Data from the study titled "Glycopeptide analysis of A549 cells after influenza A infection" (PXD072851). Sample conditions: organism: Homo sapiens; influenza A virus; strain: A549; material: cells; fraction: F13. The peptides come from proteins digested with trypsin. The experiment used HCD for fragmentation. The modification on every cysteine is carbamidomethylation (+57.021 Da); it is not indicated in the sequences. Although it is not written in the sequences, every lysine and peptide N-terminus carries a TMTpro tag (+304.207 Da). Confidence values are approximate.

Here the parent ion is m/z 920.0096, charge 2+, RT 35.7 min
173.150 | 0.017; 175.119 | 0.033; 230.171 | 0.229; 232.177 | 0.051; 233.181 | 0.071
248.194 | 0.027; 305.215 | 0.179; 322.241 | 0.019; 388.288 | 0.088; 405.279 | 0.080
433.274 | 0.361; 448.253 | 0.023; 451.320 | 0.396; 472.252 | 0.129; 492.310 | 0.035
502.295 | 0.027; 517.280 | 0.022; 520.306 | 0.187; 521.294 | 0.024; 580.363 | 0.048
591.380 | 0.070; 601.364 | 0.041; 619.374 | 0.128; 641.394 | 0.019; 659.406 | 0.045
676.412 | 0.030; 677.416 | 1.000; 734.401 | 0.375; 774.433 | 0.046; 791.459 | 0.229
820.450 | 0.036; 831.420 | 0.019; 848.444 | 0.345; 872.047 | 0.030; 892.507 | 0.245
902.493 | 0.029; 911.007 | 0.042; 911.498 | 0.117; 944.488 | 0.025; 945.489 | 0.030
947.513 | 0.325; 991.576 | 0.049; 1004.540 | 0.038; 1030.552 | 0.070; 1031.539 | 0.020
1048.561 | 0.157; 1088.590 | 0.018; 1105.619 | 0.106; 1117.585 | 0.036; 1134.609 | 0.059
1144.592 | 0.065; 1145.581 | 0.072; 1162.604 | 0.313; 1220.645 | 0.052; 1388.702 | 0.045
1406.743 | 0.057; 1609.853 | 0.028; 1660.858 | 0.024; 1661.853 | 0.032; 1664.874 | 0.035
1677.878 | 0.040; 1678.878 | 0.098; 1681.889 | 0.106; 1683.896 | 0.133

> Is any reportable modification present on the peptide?
Nope.

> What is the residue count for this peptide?
11 residues long.

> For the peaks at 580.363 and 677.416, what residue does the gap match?
Measured gap 97.053 versus residue mass 97.053: a match to proline (P).

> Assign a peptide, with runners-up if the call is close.
QSVDNVTNPEK (very high)

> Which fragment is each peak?
whole tag at 305.215 | a1 at 405.279 | b1 at 433.274 | y1 at 451.320 | a2 at 492.310 | b2-H2O at 502.295 | b2 at 520.306 | y2 at 580.363 | a3 at 591.380 | b3-H2O at 601.364 | b3 at 619.374 | y3-H2O at 659.406 | y3 at 677.416 | b4 at 734.401 | y4-NH3 at 774.433 | y4 at 791.459 | a5 at 820.450 | b5-NH3 at 831.420 | b5 at 848.444 | y5 at 892.507 | parent-H2O^2+ at 911.007 | parent-NH3^2+ at 911.498 | b6 at 947.513 | y6 at 991.576 | b7-H2O at 1030.552 | b7-NH3 at 1031.539 | b7 at 1048.561 | y7-NH3 at 1088.590 | y7 at 1105.619 | a8 at 1134.609 | b8-H2O at 1144.592 | b8-NH3 at 1145.581 | b8 at 1162.604 | y8 at 1220.645 | b10 at 1388.702 | y10 at 1406.743

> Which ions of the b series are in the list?
b1, b2, b3, b4, b5, b6, b7, b8 and b10.

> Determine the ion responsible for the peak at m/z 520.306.
The peak at m/z 520.306 is b2: the first 2 residues (QS), charge 1+.

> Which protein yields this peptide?
SR-related and CTD-associated factor 8 (SCAF8, Q9UPN6, Homo sapiens), residues 989 to 999.

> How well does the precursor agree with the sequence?
Calculated m/z 920.0088 implies an error of +0.8 ppm.